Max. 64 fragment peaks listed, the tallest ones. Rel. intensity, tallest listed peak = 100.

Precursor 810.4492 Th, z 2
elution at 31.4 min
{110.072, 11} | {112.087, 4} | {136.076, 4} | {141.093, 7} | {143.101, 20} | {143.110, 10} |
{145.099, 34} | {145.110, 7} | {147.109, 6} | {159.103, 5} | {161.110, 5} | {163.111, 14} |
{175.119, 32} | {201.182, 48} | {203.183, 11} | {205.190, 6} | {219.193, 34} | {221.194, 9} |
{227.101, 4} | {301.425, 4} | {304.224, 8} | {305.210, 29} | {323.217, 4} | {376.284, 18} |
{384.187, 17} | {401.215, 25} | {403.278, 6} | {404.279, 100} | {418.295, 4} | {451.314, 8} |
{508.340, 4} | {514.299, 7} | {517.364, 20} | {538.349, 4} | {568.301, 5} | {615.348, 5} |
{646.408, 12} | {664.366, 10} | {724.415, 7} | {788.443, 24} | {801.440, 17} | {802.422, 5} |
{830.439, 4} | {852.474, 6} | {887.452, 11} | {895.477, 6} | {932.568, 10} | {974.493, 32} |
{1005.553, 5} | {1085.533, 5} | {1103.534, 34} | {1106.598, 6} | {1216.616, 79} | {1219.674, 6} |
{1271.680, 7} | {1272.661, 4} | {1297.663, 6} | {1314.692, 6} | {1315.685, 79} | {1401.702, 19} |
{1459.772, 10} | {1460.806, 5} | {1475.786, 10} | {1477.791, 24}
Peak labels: immonium R-NH3 = 112.087 | y1+ = 175.119 | int PE = 227.101 | cleaved tag = 305.210 | a1+ = 376.284 | y3-NH3+ = 384.187 | y3+ = 401.215 | b1+ = 404.279 | y4+ = 514.299 | b2+ = 517.364 | y5+ = 615.348 | b3+ = 646.408 | parent-H2O++ = 801.440 | y7+ = 830.439 | y8+ = 887.452 | y9+ = 974.493 | b7+ = 1005.553 | y10-H2O+ = 1085.533 | y10+ = 1103.534 | b8+ = 1106.598 | y11+ = 1216.616 | b9+ = 1219.674
Possible identities:
#1 (itraq8)-VIESGSQTLPER (confidence 99%)
Precursor error: +0.3 ppm
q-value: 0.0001
Source protein: Putative basement membrane-specific heparan sulfate proteoglycan core protein isoform X11 (C7M84_005268, A0A3R7SUV3)
Position in protein: 800-811
Protein's organism: Penaeus vannamei
Measured neutral mass: 1618.884 Da
Order taken from the database: S6-Q7, P10-E11

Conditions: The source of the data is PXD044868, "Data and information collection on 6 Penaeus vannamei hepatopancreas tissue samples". Sample organism: Penaeus vannamei. The digest was prepared with trypsin. Measurements were performed with Q Exactive HF as the instrument.